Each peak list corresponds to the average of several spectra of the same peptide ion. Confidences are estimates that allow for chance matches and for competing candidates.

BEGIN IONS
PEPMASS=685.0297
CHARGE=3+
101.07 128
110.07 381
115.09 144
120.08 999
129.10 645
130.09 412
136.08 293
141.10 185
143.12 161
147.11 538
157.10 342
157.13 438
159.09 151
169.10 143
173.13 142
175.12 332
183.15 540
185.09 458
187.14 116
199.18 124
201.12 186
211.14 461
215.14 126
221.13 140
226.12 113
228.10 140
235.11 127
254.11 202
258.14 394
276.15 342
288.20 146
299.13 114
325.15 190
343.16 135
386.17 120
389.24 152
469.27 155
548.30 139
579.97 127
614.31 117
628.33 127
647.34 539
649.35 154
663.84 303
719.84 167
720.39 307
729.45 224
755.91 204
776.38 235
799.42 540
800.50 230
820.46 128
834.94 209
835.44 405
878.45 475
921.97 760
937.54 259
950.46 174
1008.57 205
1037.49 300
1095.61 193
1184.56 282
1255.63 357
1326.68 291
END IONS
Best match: LPSSASALAC[+57.0215]SAHALNLIEK
Match probability: 99%
Modifications: carbamidomethylation on C10 | Intensity explained: 61% | Backbone bonds with an ion: 16 of 19 | Protein match: Putrescine aminotransferase (patA, P42588) | Residues: 4-23 | Order not fixed by the main ion series: S11-A12, H13-A14, L15-N16
Marked peaks:
110.07	immonium H
129.10	y1-H2O+
130.09	y1-NH3+
147.11	y1+
157.10	int(PS-CO)
183.15	a2+
185.09	int(PS)
211.14	b2+
258.14	y2-H2O+
276.15	y2+
343.16	int(PSSA)
389.24	y3+
469.27	y8++
548.30	y10++
614.31	b7+
628.33	y11++
647.34	y19+++
663.84	y12++
720.39	y13++
729.45	y6+
755.91	y14++
776.38	b16++
799.42	y15++
834.94	y16++
835.44	y16++ 13C
878.45	y17++
921.97	y18++
937.54	y8+
1095.61	y10+
1255.63	y11+
1326.68	y12+

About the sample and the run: Sampled organism(s): Escherichia coli. Fragmentation: HCD.